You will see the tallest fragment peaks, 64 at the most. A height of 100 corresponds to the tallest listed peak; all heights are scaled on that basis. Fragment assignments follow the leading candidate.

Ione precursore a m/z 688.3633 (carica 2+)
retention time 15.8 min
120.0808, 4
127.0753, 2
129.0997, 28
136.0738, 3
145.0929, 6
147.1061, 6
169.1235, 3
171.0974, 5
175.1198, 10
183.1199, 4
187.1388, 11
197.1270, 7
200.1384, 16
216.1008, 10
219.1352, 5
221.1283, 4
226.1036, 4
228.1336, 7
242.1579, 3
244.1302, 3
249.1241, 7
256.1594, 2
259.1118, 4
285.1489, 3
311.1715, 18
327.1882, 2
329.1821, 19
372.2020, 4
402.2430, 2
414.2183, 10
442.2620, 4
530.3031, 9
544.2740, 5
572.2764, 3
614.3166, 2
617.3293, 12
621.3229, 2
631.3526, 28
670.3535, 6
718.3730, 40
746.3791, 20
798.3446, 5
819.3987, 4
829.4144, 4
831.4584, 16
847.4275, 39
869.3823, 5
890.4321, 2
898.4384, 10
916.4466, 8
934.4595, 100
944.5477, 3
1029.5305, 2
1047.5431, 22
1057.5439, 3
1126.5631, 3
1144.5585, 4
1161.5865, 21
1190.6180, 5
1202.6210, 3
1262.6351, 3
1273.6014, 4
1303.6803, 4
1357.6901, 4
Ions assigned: 175.1198 [y1 +R] | 402.2430 [y3 +NL] | 530.3031 [y5 +GA] | 631.3526 [y6 +T] | 746.3791 [y7 +D] | 847.4275 [y8 +T] | 934.4595 [y9 +S] | 1047.5431 [y10 +L] | 1161.5865 [y11 +N] | 1262.6351 [y12 +T] | 329.1821 [b3 +LTN] | 442.2620 [b4 +L] | 829.4144 [y8-H2O] | 916.4466 [y9-H2O] | 1029.5305 [y10-H2O] | 1144.5585 [y11-NH3] | 197.1270 [b2-H2O] | 311.1715 [b3-H2O] | 200.1384 [internal NL-CO] | 228.1336 [internal NL]
Peptide call: LTNLSTDTGANLR
Confidence: very strong, 99%
PTMs: none | Elemental formula: C56H98N18O22 | Monoisotopic mass: 1374.7103 Da | Precursor mass error: +1.3 ppm | Explained intensity: 56% | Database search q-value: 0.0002 | Observed mass: 1374.712 Da | Order not fixed by the main ion series: G9-A10, N11-L12

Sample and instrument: enzyme=trypsin.